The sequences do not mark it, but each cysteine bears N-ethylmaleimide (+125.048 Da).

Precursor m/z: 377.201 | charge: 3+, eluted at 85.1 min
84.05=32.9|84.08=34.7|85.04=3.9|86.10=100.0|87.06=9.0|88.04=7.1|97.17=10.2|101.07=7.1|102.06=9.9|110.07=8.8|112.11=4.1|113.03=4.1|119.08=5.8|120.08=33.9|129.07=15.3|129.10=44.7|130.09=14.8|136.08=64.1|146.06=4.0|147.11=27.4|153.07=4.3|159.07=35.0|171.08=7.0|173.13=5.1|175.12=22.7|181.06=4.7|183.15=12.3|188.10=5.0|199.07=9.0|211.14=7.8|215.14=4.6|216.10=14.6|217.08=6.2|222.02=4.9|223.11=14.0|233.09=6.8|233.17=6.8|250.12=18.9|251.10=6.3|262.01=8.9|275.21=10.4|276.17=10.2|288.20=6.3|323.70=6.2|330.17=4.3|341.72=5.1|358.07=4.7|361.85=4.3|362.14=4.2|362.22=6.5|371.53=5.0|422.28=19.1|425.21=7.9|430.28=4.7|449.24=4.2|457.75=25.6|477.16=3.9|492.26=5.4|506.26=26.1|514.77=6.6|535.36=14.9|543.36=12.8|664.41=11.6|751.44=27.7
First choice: TNYSEIFKK (almost certain)
Mods: none
Elemental formula: C52H80N12O16
Calculated monoisotopic mass: 1128.5815 Da
Bond coverage: 8 of 8
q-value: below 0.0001
Precursor neutral mass: 1128.581 Da
Marked peaks: E-H2O immonium at 84.05 | K-NH3 immonium at 84.08 | L/I immonium at 86.10 | N immonium at 87.06 | E immonium at 102.06 | F immonium at 120.08 | y1-H2O at 129.10 | y1-NH3 at 130.09 | Y immonium at 136.08 | y1 at 147.11 | a2 at 188.10 | b2-NH3 at 199.07 | b2 at 216.10 | internal-SE at 217.08 | internal-YS-CO at 223.11 | internal-YS-H2O at 233.09 | internal-YS at 251.10 | y2 at 275.21 | internal-FK at 276.17 | y5-H2O^2 at 323.70 | internal-SEI at 330.17 | b3-NH3 at 362.14 | p-NH3^3 at 371.53 | y3 at 422.28 | y7-NH3^2 at 449.24 | y7^2 at 457.75 | y8-NH3^2 at 506.26 | y8^2 at 514.77 | y4 at 535.36 | y5 at 664.41 | y6 at 751.44

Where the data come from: Taxonomy: Drosophila melanogaster. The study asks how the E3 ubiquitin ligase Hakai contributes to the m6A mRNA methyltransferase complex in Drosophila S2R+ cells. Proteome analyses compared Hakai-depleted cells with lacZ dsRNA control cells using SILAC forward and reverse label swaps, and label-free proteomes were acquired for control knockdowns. Sample conditions: strain: S2R+; material: cells; genotype: control knockdown (lacZ dsRNA). Enzyme: trypsin. Peptides were fragmented with HCD and the spectra were recorded on Q Exactive Plus.